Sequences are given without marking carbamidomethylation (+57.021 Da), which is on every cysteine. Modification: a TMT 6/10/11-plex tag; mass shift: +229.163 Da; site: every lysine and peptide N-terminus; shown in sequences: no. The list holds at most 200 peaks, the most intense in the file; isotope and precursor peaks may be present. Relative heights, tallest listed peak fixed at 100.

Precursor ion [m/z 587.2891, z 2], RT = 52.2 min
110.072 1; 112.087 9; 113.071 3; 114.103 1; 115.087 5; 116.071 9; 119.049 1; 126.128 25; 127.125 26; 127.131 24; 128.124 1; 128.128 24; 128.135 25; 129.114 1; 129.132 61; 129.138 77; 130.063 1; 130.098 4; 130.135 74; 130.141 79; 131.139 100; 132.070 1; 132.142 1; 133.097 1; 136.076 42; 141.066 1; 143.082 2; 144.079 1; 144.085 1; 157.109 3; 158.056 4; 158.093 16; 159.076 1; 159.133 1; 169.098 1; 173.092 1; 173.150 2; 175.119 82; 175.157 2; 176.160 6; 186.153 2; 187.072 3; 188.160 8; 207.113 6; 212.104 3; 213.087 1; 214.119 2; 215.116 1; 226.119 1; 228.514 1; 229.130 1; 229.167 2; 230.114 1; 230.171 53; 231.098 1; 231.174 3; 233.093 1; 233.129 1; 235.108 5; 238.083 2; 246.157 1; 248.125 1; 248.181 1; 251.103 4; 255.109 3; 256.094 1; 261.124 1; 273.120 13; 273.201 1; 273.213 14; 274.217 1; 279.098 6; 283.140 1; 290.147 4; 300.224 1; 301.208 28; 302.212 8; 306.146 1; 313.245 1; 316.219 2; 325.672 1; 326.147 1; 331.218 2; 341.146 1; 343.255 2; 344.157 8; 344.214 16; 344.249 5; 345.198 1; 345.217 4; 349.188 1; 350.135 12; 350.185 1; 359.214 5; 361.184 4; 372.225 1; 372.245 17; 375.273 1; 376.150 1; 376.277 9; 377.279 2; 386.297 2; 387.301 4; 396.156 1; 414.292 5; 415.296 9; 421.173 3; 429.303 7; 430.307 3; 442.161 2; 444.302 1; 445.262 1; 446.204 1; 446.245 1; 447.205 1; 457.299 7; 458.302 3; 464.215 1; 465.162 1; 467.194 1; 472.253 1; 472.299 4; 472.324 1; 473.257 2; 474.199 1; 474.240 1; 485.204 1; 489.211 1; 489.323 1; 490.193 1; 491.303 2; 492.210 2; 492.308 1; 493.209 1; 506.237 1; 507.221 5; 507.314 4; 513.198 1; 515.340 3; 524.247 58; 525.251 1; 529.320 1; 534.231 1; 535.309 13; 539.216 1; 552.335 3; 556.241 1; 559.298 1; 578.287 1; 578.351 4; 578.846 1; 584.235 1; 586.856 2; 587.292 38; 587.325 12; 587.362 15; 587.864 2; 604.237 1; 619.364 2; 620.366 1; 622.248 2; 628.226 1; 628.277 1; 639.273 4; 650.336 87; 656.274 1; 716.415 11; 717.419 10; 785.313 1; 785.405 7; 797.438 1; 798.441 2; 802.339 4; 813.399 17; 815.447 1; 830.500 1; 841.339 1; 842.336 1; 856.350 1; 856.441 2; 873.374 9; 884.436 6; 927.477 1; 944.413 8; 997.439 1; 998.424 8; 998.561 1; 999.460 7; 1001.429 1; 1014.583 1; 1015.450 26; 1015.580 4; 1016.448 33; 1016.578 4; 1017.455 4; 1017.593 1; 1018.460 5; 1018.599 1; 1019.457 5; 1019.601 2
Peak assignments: 175.12 -> y1 +R | 290.15 -> y2 +D | 361.18 -> y3 +A | 524.25 -> y4 +Y | 639.27 -> y5 +D | 802.34 -> y6 +Y | 873.37 -> y7 +A | 301.21 -> b1 +A | 372.25 -> b2 +A | 535.31 -> b3 +Y | 650.34 -> b4 +D | 813.40 -> b5 +Y | 884.44 -> b6 +A | 999.46 -> b7 +D | 157.11 -> y1-H2O | 158.09 -> y1-NH3 | 273.12 -> y2-NH3 | 344.16 -> y3-NH3 | 506.24 -> y4-H2O | 507.22 -> y4-NH3 | 622.25 -> y5-NH3 | 785.31 -> y6-NH3 | 856.35 -> y7-NH3 | 273.21 -> a1 | 344.25 -> a2 | 507.31 -> a3 | 785.41 -> a5 | 856.44 -> a6 | 578.29 -> prec-H2O++ | 587.29 -> prec++ | 159.08 -> AD-CO internal | 187.07 -> AD internal | 207.11 -> AY-CO internal | 235.11 -> AY internal | 251.10 -> YD-CO internal | 279.10 -> YD internal | 350.14 -> AYD internal | 442.16 -> YDY internal | 465.16 -> DYAD internal | 513.20 -> AYDY internal | 112.09 -> immonium R-NH3 | 129.11 -> immonium R | 136.08 -> immonium Y | 230.17 -> tag ion | 126.13 -> reporter | 127.13 -> reporter | 127.13 -> reporter | 128.12 -> reporter | 128.13 -> reporter | 128.14 -> reporter | 129.13 -> reporter | 129.14 -> reporter | 130.14 -> reporter | 130.14 -> reporter | 131.14 -> reporter | 132.14 -> reporter isotope | 231.17 -> tag ion isotope | 274.22 -> a1 isotope | 302.21 -> b1 isotope | 525.25 -> y4 isotope
Top candidate: AAYDYADR
Confidence: near certain
Next best: nothing close
Mods: only the fixed ones | Elemental formula: C49[13C]4H77N12[15N]O17 | Calculated mass: 1172.5665 Da | Error: -2.4 ppm | Cleavages seen: 7 of 7 | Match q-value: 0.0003 | Taxon: Saccharomyces cerevisiae | Order not shown by the fragments: none

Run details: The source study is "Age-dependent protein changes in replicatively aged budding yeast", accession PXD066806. Species: Saccharomyces cerevisiae. The study asks which nuclear proteins change in abundance in the earliest stages of replicative aging in budding yeast. Nuclei from young daughter cells (about 0-2 generations) and moderately aged mother cells (about 6-7 generations) from mini-chemostat aging devices were compared by TMT proteomics, with 5 biological replicates per group multiplexed together. The proteins had been digested by trypsin. Acquired on Q Exactive.